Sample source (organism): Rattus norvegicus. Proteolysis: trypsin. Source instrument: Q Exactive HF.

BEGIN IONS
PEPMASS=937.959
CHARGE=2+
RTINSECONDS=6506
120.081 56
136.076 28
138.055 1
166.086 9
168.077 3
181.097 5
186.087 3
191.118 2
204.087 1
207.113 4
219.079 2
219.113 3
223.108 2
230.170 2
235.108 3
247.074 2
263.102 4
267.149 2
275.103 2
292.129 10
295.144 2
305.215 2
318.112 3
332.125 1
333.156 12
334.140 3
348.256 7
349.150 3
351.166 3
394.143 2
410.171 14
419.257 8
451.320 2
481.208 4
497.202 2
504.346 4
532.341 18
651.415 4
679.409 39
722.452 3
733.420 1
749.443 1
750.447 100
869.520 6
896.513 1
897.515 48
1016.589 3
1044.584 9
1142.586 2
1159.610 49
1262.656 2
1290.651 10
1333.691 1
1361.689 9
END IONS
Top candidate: (tmtpro)-NLFAFFDMAYQGF, probability 99%
PTMs: a TMTpro tag on the N-terminus | Bond coverage: 12 of 12 | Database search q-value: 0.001 | Species: Rattus norvegicus | Measured neutral mass: 1873.903 Da
Peaks accounted for:
120.081,imm F
136.076,imm Y
166.086,y1
186.087,QG internal
191.118,FA-CO internal
207.113,AY-CO internal
219.079,DM-CO internal
219.113,FA internal
223.108,y2
235.108,AY internal
247.074,DM internal
263.102,FD internal
267.149,FF-CO internal
292.129,YQ internal
295.144,FF internal
305.215,cleaved tag
318.112,DMA internal
333.156,y3-H2O
334.140,y3-NH3
349.150,YQG internal
351.166,y3
394.143,FDM internal
410.171,FFD internal
419.257,b1
481.208,AFFD internal
497.202,y4-NH3
504.346,a2
532.341,b2
651.415,a3
679.409,b3
722.452,a4
733.420,b4-NH3
750.447,b4
869.520,a5
897.515,b5
1016.589,a6
1044.584,b6
1142.586,b7-NH3
1159.610,b7
1262.656,a8
1290.651,b8
1333.691,a9
1361.689,b9